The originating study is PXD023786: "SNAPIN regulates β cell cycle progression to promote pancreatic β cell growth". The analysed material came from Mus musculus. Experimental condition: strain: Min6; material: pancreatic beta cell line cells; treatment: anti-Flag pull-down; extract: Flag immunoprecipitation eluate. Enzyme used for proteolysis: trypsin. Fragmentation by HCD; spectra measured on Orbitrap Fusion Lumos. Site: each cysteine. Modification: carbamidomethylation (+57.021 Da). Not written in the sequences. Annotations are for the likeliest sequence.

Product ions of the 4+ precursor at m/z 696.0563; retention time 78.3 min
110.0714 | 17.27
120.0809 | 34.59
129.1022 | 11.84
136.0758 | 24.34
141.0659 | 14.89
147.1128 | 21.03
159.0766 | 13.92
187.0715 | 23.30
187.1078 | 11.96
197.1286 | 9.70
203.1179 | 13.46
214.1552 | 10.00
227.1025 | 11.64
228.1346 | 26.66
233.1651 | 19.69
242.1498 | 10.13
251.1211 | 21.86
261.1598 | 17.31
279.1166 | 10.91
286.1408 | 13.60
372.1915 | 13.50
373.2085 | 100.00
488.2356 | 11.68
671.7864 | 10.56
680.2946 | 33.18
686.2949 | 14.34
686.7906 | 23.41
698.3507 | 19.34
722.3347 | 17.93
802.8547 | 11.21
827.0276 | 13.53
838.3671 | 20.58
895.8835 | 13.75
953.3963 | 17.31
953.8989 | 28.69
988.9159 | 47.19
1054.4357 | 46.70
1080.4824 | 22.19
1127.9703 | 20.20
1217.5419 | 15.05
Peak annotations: 110.0714 imm. H | 120.0809 imm. F | 129.1022 y1-H2O+ | 136.0758 imm. Y | 147.1128 y1+ | 159.0766 a2+ | 187.0715 b2+ | 187.1078 y3++ | 214.1552 internal QL-CO | 227.1025 internal PE | 228.1346 internal VQ | 233.1651 internal LF-CO | 242.1498 internal QL | 251.1211 internal FM-CO | 261.1598 internal LF | 279.1166 internal FM | 286.1408 b3+ | 373.2085 y3+ | 488.2356 y4+ | 722.3347 y6+ | 802.8547 y14++ | 838.3671 y15++ | 895.8835 y16++ | 953.3963 y17++ | 953.8989 y17++ isotope | 988.9159 y18++ | 1054.4357 y19++ | 1080.4824 y10+ | 1127.9703 y20++ | 1217.5419 y11+
Assignment: ADVQLFMADDAYSHHSGVDYADPEK
Probability correct: 0.99
Mods: none | Monoisotopic mass: 2780.2024 Da | Precursor mass error: -2.3 ppm | Explained intensity: 80% | Bond coverage: 15 of 24 | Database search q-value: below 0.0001 | Order not fixed by the main ion series: A1-D2, Q4-L5, Y12-H14, S16-D19, Y20-A21, P23-E24